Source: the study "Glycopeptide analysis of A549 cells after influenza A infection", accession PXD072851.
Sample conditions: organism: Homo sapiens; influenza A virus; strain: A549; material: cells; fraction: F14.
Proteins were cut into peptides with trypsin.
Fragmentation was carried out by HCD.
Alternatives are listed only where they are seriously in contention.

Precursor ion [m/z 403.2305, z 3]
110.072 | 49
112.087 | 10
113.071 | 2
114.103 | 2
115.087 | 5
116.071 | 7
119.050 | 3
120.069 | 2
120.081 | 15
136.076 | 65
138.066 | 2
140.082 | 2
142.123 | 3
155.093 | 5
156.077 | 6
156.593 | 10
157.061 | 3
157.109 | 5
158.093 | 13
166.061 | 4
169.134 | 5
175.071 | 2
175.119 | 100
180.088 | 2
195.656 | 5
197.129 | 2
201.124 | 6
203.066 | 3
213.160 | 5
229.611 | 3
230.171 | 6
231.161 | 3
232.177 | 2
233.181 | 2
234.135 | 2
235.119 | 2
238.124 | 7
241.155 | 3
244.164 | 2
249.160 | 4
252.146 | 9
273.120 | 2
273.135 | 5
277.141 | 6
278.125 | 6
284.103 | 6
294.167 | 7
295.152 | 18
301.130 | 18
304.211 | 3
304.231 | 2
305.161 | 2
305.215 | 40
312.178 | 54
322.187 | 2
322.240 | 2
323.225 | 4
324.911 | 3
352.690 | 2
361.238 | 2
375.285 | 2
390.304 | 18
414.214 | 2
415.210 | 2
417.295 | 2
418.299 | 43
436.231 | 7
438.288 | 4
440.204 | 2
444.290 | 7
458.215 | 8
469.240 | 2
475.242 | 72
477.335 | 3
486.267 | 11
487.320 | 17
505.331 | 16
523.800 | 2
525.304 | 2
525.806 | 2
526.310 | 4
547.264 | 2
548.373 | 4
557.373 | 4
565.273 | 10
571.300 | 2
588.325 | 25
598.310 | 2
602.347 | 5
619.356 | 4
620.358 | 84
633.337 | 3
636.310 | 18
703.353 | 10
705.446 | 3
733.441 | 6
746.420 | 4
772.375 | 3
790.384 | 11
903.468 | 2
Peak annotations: 110.07 -> imm(H); 112.09 -> imm(R-NH3); 136.08 -> imm(Y); 156.59 -> y2 2+; 157.11 -> y1-H2O; 158.09 -> y1-NH3; 175.07 -> internal SD-CO; 175.12 -> y1; 203.07 -> internal SD; 229.61 -> y3-NH3 2+; 238.12 -> y3 2+; 273.14 -> internal YH-CO; 294.17 -> y2-H2O; 295.15 -> y2-NH3; 301.13 -> internal YH; 305.22 -> intact tag; 312.18 -> y2; 390.30 -> a1; 414.21 -> internal LYH; 418.30 -> b1; 458.22 -> y3-NH3; 475.24 -> y3; 477.34 -> a2; 487.32 -> b2-H2O; 505.33 -> b2; 571.30 -> y4-NH3; 588.33 -> y4; 602.35 -> b3-H2O; 620.36 -> b3; 703.35 -> y5; 705.45 -> a4; 733.44 -> b4; 772.38 -> y6-H2O; 790.38 -> y6
Best match: [+304.2071]-LSDLYHR (prob. 99%)
Modified residues: a TMTpro tag on the N-terminus
Intensity explained: 73%
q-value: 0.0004
Protein match: Vacuolar fusion protein MON1 homolog B (MON1B, Q7L1V2)
Residues: 448-454
Taxon: Homo sapiens
Measured neutral mass: 1206.670 Da